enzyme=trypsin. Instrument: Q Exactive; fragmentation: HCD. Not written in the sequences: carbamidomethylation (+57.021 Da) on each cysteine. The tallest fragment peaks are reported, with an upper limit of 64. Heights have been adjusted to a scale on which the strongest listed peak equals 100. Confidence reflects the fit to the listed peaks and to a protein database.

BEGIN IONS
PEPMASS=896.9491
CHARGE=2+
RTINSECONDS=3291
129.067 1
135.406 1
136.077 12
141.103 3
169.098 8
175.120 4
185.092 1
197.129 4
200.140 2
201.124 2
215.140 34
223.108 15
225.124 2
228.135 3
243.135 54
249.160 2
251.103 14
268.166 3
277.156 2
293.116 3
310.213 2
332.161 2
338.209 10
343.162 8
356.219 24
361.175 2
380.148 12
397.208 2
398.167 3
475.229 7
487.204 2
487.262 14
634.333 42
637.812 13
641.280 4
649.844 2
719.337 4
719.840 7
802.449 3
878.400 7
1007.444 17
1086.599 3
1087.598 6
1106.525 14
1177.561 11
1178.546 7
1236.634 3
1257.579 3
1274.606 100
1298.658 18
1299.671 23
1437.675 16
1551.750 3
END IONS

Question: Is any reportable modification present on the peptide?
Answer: No, there is none to report.

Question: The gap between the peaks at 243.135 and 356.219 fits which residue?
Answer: The separation is 113.084, consistent with leucine or isoleucine (L/I) at residue mass 113.084.

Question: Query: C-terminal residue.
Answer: The residue is arginine (R).

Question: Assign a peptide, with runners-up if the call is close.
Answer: EIIYPAVEEDFPTNR
Confidence: very high

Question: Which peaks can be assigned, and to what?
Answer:
m/z 175.120: y1
m/z 487.262: y4
m/z 634.333: y5
m/z 878.400: y7
m/z 1007.444: y8
m/z 1106.525: y9
m/z 1177.561: y10
m/z 1274.606: y11
m/z 637.812: y11²⁺
m/z 1437.675: y12
m/z 719.337: y12²⁺
m/z 243.135: b2
m/z 356.219: b3
m/z 1257.579: y11-NH3
m/z 225.124: b2-H2O
m/z 338.209: b3-H2O
m/z 215.140: a2
m/z 141.103: int PA-CO
m/z 169.098: int PA
m/z 249.160: int IY-CO
m/z 268.166: int PAV
m/z 277.156: int IY
m/z 332.161: int YPA
m/z 397.208: int PAVE
m/z 641.280: int PAVEED
m/z 136.077: imm(Y)